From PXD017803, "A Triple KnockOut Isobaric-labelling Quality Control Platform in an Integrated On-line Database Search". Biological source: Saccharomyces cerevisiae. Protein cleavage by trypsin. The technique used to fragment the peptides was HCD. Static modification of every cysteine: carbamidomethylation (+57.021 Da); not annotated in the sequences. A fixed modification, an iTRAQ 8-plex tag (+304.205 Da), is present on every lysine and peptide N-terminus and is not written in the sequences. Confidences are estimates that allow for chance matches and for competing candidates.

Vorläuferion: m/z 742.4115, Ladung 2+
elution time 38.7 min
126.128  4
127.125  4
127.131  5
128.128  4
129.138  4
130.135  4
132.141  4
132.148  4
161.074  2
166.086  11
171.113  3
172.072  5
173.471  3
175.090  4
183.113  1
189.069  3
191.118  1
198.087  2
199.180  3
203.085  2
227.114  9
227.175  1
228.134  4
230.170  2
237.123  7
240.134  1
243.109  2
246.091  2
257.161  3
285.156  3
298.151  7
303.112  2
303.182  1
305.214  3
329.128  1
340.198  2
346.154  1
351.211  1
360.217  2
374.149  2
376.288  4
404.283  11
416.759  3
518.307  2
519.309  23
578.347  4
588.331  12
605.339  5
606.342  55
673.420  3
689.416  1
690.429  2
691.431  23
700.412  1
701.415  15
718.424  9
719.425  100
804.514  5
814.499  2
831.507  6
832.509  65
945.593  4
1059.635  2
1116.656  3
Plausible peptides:
1) VDSIIIGGGMAF | 0.99
Chemical formula: C60[13C]7H110N15[15N]O19S | Monoisotopic mass: 1482.8059 Da | Mass error: +1.7 ppm | Matched intensity: 78% | Bond coverage: 10 of 11 | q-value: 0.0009 | Source protein: Phosphoglycerate kinase (PGK1, P00560) | Location: 229-240 | Species: Saccharomyces cerevisiae | Neutral mass: 1482.808 Da
Fragment annotation:
166.086  y1 +F
237.123  y2 +A
404.283  b1 +V
519.309  b2 +D
606.342  b3 +S
719.425  b4 +I
832.509  b5 +I
945.593  b6 +I
1059.635  b8 +GG
1116.656  b9 +G
588.331  b3-H2O
701.415  b4-H2O
814.499  b5-H2O
376.288  a1
578.347  a3
691.431  a4
804.514  a5
161.074  internal GM-CO
171.113  internal IG
172.072  internal GGG
175.090  internal MA-CO
189.069  internal GM
199.180  internal II-CO
203.085  internal MA
227.175  internal II
228.134  internal IGG
246.091  internal GGM
285.156  internal IGGG
303.112  internal GGGM
305.214  intact tag